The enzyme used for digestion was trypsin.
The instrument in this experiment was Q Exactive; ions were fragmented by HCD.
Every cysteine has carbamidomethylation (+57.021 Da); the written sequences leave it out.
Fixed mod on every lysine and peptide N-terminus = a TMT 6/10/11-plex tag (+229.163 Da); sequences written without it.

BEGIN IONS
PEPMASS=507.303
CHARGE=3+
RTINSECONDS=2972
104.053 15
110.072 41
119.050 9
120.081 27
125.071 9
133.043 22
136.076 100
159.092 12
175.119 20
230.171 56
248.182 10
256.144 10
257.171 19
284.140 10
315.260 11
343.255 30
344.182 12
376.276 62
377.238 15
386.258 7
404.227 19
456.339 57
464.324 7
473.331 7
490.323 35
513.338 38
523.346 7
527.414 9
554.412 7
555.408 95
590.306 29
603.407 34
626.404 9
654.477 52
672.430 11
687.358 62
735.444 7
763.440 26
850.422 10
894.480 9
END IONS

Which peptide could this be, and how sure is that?
FLICMLHK
Match probability: 0.99

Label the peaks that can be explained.
104.053 (immonium M) | 110.072 (immonium H) | 120.081 (immonium F) | 133.043 (immonium C(cam)) | 230.171 (tag ion) | 257.171 (y2++) | 376.276 (y1) | 377.238 (b1) | 490.323 (b2) | 513.338 (y2) | 603.407 (b3) | 735.444 (a4) | 763.440 (b4) | 894.480 (b5)

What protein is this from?
SWI/SNF-related matrix-associated actin-dependent regulator of chromatin subfamily A member 5 (SMARCA5, O60264), residues 954 to 961 (shared; other genes: 1).

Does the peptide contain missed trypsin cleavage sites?
No.

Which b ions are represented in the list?
b1, b2, b3, b4 and b5.